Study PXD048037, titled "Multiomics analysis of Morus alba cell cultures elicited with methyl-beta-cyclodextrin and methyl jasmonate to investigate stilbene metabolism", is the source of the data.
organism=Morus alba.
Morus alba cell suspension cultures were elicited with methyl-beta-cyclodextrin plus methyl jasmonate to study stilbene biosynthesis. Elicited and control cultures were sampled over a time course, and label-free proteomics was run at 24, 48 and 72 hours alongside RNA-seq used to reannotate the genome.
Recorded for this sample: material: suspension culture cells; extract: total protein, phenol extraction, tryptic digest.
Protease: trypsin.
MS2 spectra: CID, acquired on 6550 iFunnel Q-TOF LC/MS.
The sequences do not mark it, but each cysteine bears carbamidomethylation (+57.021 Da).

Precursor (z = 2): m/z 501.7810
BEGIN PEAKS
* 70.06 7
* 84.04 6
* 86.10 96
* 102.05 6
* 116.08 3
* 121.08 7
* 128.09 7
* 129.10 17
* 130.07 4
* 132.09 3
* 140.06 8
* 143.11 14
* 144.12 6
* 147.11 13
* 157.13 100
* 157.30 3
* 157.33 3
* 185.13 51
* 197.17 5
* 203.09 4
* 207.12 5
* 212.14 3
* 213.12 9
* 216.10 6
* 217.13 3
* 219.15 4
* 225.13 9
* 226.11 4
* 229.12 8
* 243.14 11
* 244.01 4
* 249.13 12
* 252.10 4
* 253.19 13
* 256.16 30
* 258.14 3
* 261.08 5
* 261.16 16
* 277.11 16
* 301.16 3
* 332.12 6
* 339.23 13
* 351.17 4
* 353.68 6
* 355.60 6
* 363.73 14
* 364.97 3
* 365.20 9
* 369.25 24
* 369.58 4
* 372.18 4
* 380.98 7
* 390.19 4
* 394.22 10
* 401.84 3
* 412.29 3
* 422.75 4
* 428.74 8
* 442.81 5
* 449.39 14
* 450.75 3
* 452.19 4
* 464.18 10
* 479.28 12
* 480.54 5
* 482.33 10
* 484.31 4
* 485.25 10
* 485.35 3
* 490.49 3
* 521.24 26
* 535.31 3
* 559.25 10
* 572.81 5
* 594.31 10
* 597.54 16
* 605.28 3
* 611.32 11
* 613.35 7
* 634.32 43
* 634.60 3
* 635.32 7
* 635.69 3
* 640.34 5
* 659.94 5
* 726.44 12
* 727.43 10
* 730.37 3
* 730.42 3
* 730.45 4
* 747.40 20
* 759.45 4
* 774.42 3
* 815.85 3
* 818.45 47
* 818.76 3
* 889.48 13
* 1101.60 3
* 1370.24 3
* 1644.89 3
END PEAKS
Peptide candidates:
1. LAALLMENK (90%)
Elemental formula: C44H79N11O13S
Calculated mass: 1001.5580 Da
Cleavages seen: 8 of 8
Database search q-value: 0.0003
Protein: 26S proteasome non-ATPase regulatory subunit 11 (L484_020511, W9SB87)
Observed mass: 1001.547 Da
Order not shown by the fragments: none
Fragment matches: 86.10 imm(L/I); 147.11 y(1); 157.13 a(2); 185.13 b(2); 256.16 b(3); 261.16 y(2); 365.20 y(6)-H2O 2+; 369.25 b(4); 372.18 y(3)-H2O; 390.19 y(3); 482.33 b(5); 521.24 y(4); 634.32 y(5); 730.37 y(6)-NH3; 747.40 y(6); 818.45 y(7); 889.48 y(8)